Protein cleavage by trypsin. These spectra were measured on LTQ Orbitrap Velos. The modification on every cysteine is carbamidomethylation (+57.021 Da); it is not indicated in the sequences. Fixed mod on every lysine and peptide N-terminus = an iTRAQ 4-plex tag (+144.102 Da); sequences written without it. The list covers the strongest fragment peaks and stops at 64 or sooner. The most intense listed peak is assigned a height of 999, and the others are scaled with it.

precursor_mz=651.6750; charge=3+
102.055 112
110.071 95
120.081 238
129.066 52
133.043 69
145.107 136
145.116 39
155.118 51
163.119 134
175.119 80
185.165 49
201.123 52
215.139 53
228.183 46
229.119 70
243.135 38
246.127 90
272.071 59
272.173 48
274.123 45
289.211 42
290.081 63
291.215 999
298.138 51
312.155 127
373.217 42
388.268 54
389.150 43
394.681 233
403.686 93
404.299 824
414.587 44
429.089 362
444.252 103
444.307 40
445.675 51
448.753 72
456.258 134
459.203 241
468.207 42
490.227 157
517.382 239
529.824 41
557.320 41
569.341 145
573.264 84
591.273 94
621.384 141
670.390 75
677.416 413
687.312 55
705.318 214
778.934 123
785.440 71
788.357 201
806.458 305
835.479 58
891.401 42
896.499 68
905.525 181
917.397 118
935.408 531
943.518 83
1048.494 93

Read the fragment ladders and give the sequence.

The precursor ion (m/z 651.6750, charge 3+) has a neutral mass of 1952.003 Da.

The y ladder begins at 19.018 (water plus a proton) and is read from the C-terminus:
y1 291.215: +272.197 = K(+144.10)
y2 404.299: +113.084 = L/I
y3 517.382: +113.083 = L/I
y4 677.416: +160.034 = C(+57.02)
y5 806.458: +129.042 = E
y6 905.525: +99.067 = V
Gap between the last y ion and the whole peptide (MH+): 1047.49 = a stretch of undetermined residues

Reading from the N-terminal end, the b series starts at a proton (1.007):
b(n) 490.227: +489.220 = a stretch of undetermined residues
b(n) 591.273: +101.046 = T
b(n) 705.318: +114.045 = N
b(n) 935.408: +230.090 = a gap that may be E + T, or M + V (this step gives no order)
b(n) 1048.494: +113.086 = L/I

These steps get as far as <489.220>TN<230.090>LVECLLK, leaving the gaps open. Leu and Ile weigh the same, so both are written L.

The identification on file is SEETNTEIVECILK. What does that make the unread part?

- [iTRAQ4plex]-SEE: calculated 489.219, observed 489.220
- TE: calculated 230.090, observed 230.090
Whole peptide: calculated 1952.002 Da, measured 1952.003.

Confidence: very strong
Assignments:
291.22	y1
404.30	y2
517.38	y3
677.42	y4
806.46	y5
905.53	y6
490.23	b3
591.27	b4
705.32	b5
935.41	b7
1048.49	b8
573.26	b4-18
687.31	b5-18
788.36	b6-18
917.40	b7-18
201.12	VE-28 internal
215.14	EI-28 internal
229.12	VE internal
243.14	EI internal
246.13	CI-28 internal
272.07	EC-18 internal
274.12	CI internal
290.08	EC internal
389.15	VEC internal
102.06	immonium E
133.04	immonium C(cam)